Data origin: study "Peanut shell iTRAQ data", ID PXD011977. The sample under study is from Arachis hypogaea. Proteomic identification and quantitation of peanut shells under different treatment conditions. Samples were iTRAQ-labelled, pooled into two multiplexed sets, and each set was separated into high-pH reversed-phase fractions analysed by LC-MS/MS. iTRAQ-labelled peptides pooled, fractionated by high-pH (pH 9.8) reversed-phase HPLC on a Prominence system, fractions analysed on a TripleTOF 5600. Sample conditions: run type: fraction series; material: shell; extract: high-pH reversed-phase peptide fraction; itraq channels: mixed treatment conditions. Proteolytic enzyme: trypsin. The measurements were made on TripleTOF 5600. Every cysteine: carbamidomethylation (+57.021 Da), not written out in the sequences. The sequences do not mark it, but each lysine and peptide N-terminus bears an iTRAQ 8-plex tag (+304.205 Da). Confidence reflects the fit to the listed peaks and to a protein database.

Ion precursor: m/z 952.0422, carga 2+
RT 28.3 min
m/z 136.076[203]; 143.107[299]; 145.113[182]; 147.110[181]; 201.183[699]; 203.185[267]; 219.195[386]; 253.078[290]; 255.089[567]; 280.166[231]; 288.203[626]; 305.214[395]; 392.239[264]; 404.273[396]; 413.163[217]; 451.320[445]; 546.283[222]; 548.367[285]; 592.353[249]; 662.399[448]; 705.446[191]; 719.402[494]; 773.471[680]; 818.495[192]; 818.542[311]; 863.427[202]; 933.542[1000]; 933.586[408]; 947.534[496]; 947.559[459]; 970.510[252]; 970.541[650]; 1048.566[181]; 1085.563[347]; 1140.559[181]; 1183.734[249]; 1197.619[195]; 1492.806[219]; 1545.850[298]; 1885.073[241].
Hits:
1. SLSLLDPTYASK [high]
Modifications: only the fixed ones
Chemical formula: C72[13C]14H143N19[15N]2O26
Mass error: -11.8 ppm
Share of listed intensity explained: 21%
Bond coverage: 5 of 11
Species: Arachis hypogaea
Residues the ladder does not order: L2-S3, P7-K12
Fragment assignments: 933.542 is b6; 970.541 is y6; 1085.563 is y7; 392.239 is b1; 592.353 is b3; 136.076 is imm Y; 705.446 is b4